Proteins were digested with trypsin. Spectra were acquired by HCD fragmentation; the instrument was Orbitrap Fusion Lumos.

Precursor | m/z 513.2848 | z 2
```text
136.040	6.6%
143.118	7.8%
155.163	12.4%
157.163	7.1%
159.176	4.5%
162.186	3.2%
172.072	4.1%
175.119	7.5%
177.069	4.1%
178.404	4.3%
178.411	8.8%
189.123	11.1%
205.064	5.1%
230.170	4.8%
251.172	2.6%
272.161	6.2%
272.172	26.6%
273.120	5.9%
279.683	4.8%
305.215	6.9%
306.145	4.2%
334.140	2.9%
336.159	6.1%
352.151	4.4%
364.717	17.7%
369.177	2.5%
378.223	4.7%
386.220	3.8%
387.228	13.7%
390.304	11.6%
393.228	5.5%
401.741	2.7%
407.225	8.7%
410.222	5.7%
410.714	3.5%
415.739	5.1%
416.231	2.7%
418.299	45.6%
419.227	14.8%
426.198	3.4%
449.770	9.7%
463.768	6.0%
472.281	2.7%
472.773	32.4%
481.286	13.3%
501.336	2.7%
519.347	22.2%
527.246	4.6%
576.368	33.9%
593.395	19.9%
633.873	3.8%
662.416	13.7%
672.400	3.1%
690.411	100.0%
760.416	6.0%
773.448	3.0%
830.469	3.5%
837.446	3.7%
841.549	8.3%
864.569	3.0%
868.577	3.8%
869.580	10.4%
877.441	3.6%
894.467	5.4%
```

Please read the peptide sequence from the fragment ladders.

The precursor is at m/z 513.2848, its charge is 2+, and its neutral mass is 1024.555 Da.

The b-ion series, read from the N-terminus, with a start of 1.007 (one proton):
b1 418.299: +417.292 = L/I with the terminal +304.21
b2 519.347: +101.048 = T
b3 576.368: +57.021 = G
b4 690.411: +114.043 = N
b5 837.446: +147.035 = M(+15.99)
b6 894.467: +57.021 = G
From the final b ion to the full peptide (MH+, water subtracted): 113.08 = L/I

The matched sequence, (+304.21)-ITGNM(+15.99)GL, has a theoretical mass of 1024.555 Da. Caveat: nothing in these steps tells L from I.

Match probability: 99%
Annotation: y2 189.123 | y3-CH4SO 272.161 | int. TGN 273.120 | cleaved tag 305.215 | y3 336.159 | a1 390.304 | b1 418.299 | precursor-CH4SO^2 481.286 | b2-H2O 501.336 | b2 519.347 | b3 576.368 | a4 662.416 | b4-H2O 672.400 | b4 690.411 | b5-CH4SO 773.448 | b6-CH4SO 830.469 | b5 837.446 | b6-NH3 877.441 | b6 894.467